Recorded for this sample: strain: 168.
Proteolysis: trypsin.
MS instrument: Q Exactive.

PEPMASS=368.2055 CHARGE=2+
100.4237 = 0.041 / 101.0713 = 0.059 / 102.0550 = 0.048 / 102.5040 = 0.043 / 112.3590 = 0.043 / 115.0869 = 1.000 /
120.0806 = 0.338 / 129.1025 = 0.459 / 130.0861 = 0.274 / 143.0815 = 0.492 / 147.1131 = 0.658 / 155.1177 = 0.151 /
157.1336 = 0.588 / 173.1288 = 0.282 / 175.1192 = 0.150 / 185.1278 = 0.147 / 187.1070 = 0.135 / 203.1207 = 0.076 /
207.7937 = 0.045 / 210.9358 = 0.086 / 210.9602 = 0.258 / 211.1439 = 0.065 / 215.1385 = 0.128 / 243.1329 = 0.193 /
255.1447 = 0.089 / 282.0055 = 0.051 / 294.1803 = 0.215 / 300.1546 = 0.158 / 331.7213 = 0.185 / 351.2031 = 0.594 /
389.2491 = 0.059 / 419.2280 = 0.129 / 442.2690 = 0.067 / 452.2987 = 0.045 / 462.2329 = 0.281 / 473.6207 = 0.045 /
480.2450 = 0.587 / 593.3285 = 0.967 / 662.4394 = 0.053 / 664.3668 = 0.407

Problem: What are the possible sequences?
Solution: AAIEGFK
Confidence: firm, 99%

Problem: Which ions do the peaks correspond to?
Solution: {"102.06": "immonium E", "115.09": "a2", "120.08": "immonium F", "129.10": "y1-H2O", "130.09": "y1-NH3", "143.08": "b2", "147.11": "y1", "157.13": "internal AI-CO", "185.13": "internal AI", "215.14": "internal IE-CO", "243.13": "internal IE", "294.18": "y2", "300.15": "internal IEG", "351.20": "y3", "462.23": "y4-H2O", "480.25": "y4", "593.33": "y5", "664.37": "y6"}

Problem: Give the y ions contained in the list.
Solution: y1, y2, y3, y4, y5 and y6.

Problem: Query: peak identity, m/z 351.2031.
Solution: For m/z 351.2031, the assignment is y3: the last 3 residues (GFK), charge 1+.